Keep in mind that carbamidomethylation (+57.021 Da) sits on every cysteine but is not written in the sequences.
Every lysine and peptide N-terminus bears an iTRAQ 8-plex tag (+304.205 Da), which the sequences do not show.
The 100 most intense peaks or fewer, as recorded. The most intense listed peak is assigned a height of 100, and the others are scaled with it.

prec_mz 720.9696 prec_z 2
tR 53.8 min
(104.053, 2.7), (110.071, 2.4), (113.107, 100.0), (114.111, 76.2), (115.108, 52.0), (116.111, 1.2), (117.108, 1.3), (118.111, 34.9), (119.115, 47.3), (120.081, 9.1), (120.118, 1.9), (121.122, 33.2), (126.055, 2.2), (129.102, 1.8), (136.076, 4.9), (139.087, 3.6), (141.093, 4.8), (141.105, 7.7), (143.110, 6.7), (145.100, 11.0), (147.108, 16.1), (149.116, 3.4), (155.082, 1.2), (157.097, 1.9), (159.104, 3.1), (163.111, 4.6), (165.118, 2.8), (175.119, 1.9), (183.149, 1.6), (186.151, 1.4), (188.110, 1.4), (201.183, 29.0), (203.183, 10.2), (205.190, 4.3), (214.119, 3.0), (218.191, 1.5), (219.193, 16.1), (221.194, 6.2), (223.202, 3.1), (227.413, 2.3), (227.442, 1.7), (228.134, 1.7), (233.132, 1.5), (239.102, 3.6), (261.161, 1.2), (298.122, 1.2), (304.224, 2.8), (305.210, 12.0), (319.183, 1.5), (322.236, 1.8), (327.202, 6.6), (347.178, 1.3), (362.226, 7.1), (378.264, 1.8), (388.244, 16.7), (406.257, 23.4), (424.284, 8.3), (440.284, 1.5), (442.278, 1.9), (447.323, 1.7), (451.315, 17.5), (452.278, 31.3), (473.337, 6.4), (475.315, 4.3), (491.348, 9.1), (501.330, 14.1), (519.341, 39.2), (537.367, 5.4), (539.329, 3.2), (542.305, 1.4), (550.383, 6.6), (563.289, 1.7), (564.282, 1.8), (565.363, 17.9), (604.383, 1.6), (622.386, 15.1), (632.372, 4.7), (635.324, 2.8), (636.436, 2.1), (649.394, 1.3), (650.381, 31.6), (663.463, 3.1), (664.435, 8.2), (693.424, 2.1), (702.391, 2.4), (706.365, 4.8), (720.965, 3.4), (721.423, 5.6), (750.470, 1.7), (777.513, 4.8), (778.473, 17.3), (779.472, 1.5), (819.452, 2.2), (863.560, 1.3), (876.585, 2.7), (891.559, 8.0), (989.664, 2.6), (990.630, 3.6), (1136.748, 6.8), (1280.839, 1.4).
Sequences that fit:
1. FLVNLVK: 99%
Theoretical neutral mass: 1439.9325 Da
Mass error: -5.5 ppm
Matched intensity: 55%
Bonds covered: 6 of 6
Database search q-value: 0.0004
Observed mass: 1439.925 Da
Stretches of unproven order: none
Marked peaks: 113.107 [tag reporter], 114.111 [tag reporter], 115.108 [tag reporter], 119.115 [tag reporter], 118.111 [tag reporter], 121.122 [tag reporter], 452.278 [b1+], 565.363 [b2+], 451.315 [y1+], 778.473 [b4+], 305.210 [cleaved tag], 424.284 [a1+], 664.435 [b3+], 891.559 [b5+], 327.202 [int LVN], 550.383 [y2+], 537.367 [a2+], 777.513 [y4+], 990.630 [b6+], 663.463 [y3+], 876.585 [y5+], 989.664 [y6+], 636.436 [a3+], 120.118 [tag reporter], 779.472 [b4+ M+1], 440.284 [int LVNL], 863.560 [a5+], 117.108 [tag reporter], 116.111 [tag reporter]

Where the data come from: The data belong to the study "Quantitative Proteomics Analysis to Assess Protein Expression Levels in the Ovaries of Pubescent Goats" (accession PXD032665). The sample derives from Capra hircus. Digestion of the proteins employed trypsin. MS/MS acquired on Q Exactive HF.